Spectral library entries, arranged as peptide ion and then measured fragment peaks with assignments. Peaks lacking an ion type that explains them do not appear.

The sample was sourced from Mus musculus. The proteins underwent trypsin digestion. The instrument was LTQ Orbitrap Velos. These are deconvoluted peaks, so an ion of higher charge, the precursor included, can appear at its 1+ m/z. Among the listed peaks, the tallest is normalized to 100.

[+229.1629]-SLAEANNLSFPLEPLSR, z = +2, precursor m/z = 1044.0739
(472.2918) 100 (y4)
(317.2055) 63 (b1)
(2087.1533) 61 (precursor)
(630.3716) 61 (b4)
(230.1724) 59 (intact tag)
(430.2911) 44 (b2)
(501.3287) 44 (b3)
(811.4750) 37 (y7)
(1457.7832) 36 (y13)
(175.1206) 31 (y1)
(455.2649) 31 (y4-NH3)
(815.4563) 27 (b6)
(701.4109) 25 (b5)
(929.4999) 25 (b7)
(1129.6100) 22 (b9)
(402.2946) 22 (a2)
(183.1509) 20 (int. PL-CO)
(340.1891) 20 (int. PLE)
(1386.7498) 18 (y12)
(289.2093) 17 (a1)
(1657.8651) 17 (y15)
(211.1463) 16 (int. PL)
(1586.8419) 16 (y14)
(1111.6064) 15 (b9-H2O)
(958.5441) 14 (y8)
(245.1271) 13 (y2-NH3)
(794.4484) 12 (y7-NH3)
(1276.6736) 12 (b10)
(602.3803) 11 (a4)
(1158.6742) 10 (y10)
(1272.7102) 9 (y11)
(120.0818) 9 (imm(F))
(1258.6874) 8 (b10-H2O)
(1770.9591) 8 (y16)
(901.5081) 8 (a7)
(601.3368) 6 (y5)
(158.0929) 6 (y1-NH3)
(358.2122) 6 (y3-NH3)
(262.1531) 6 (y2)
(487.2584) 5 (int. FPLE)
(1259.6703) 5 (b10-NH3)
(112.0878) 4 (imm(R-NH3))
(298.1786) 4 (int. PLS)
(550.3274) 4 (int. PLEPL)
(454.2824) 3 (y4-H2O)
P(correct): 99%